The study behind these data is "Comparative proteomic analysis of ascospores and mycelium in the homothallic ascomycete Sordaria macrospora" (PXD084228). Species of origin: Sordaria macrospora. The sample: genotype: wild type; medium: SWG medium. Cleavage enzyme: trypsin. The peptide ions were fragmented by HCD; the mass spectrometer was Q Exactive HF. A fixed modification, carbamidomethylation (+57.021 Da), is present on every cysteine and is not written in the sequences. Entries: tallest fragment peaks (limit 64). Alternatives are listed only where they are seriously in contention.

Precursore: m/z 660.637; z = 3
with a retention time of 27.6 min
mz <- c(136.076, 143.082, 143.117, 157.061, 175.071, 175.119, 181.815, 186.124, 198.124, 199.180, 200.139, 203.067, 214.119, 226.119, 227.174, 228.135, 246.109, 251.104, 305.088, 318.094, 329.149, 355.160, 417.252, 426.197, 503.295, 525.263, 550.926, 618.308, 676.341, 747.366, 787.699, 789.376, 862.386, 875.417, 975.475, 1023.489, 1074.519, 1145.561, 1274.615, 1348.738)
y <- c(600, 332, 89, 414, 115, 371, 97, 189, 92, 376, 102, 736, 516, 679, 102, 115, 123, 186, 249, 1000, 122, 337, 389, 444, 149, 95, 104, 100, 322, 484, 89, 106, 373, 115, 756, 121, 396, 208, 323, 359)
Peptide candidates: {"SDDYPQEAVLDEDAKER": "99%"}
PTMs: none
Elemental formula: C82H126N22O35
Theoretical neutral mass: 1978.8756 Da
Intensity explained: 56%
Protein match: Importin N-terminal domain-containing protein (SMACR_05388, A0A8S8ZIZ8)
Measured neutral mass: 1978.889 Da
Order not fixed by the main ion series: S1-D2, Y4-Q6, E7-V9, E12-D13, A14-E16
Annotation:
136.076: Y immonium
175.071: a2
175.119: y1
198.124: internal PQ-CO
200.139: internal AK
203.067: b2
226.119: internal PQ
318.094: b3
355.160: internal PQE
426.197: internal PQEA
503.295: y4
525.263: internal PQEAV
747.366: y6
862.386: y7
975.475: y8
1274.615: y11